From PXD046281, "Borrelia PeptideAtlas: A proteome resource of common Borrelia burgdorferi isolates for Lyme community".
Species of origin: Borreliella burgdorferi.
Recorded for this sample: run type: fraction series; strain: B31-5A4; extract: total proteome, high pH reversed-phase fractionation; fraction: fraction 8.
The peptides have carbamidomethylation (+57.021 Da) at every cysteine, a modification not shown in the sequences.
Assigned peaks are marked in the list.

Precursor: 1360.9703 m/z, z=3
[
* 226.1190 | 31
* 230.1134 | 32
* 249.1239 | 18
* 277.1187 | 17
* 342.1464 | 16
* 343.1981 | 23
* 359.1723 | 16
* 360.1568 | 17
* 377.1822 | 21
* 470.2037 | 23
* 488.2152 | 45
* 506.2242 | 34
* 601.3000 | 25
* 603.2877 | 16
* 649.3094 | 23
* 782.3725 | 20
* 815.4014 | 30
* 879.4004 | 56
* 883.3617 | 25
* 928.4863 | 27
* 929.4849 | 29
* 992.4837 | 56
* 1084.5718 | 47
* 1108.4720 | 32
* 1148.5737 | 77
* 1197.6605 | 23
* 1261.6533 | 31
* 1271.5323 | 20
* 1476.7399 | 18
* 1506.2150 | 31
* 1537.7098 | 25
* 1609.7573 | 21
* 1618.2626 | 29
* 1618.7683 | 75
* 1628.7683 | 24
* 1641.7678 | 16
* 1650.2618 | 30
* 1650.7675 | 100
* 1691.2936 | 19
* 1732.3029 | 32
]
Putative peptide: no peptide assigned
Precursor neutral mass: 4079.889 Da